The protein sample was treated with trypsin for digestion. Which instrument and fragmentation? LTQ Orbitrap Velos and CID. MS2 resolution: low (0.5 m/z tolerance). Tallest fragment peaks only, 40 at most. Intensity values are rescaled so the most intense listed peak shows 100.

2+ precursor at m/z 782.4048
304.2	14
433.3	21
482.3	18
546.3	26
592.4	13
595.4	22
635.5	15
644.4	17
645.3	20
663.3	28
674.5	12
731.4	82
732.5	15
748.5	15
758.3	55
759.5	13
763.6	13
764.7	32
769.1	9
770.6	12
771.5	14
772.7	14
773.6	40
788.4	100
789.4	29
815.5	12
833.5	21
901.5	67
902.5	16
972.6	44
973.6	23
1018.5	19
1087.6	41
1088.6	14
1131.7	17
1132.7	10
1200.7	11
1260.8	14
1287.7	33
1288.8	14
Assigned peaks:
mz,ion
304.2,y2
433.3,y3
546.3,y4
674.5,y5
731.4,y6
788.4,y7
901.5,y8
972.6,y9
1087.6,y10
1200.7,y11
1287.7,y12
644.4,y12++
592.4,b5
663.3,b6
833.5,b8
1018.5,b10
1131.7,b11
1260.8,b12
771.5,y7-NH3
645.3,b6-H2O
815.5,b8-H2O
635.5,y12-H2O++ or a6
773.6,parent-H2O++
732.5,y6 13C
789.4,y7 13C
902.5,y8 13C
973.6,y9 13C
1088.6,y10 13C
1132.7,b11 13C
1288.8,y12 13C
Likeliest peptide: IYSLDALGGQIEER, probability 99%
PTMs: none | Chemical formula: C68H110N18O24 | Calculated monoisotopic mass: 1562.7940 Da | Error: +0.6 ppm | Matched intensity: 80% | Bonds covered: 11 of 13 | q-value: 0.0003 | Measured neutral mass: 1562.795 Da | Residues whose order the peaks leave open: I1-Y2, E13-R14